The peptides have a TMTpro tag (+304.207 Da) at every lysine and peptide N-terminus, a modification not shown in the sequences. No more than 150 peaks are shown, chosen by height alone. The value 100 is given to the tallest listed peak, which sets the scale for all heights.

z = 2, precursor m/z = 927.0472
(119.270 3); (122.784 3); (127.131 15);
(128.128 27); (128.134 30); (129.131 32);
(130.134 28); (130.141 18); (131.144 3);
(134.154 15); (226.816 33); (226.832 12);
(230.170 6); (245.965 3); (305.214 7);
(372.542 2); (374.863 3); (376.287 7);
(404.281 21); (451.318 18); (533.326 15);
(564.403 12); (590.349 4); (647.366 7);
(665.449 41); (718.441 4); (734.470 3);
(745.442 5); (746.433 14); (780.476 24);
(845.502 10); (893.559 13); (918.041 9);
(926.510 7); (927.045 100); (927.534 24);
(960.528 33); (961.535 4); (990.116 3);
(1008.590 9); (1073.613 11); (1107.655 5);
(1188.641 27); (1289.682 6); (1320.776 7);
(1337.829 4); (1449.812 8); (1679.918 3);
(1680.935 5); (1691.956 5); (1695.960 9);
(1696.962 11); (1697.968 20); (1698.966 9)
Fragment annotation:
127.131	reporter ion
128.128	reporter ion
128.134	reporter ion
129.131	reporter ion
130.134	reporter ion
130.141	reporter ion
131.144	reporter ion
134.154	reporter ion
305.214	tag ion
376.287	a1
404.281	b1
451.318	y1
533.326	b2
564.403	y2
590.349	b3
647.366	b4
665.449	y3
718.441	a5
746.433	b5
780.476	y4
845.502	b6
893.559	y5
918.041	precursor-H2O^2
927.045	precursor^2
960.528	b7
961.535	b7+i
1008.590	y6
1073.613	b8
1107.655	y7
1188.641	b9
1289.682	b10
1320.776	y10
1449.812	y11
Interpretation: VEGGVVDLN(deam)TLK [0.99]
Molecular formula: C70[13C]14H143N15[15N]4O26 | Precursor mass error: -0.2 ppm | Bond coverage: 11 of 11 | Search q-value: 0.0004 | Observed mass: 1852.080 Da | Residues the ladder does not order: none

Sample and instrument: Cleaved with trypsin. The instrument in this experiment was Orbitrap Fusion Lumos.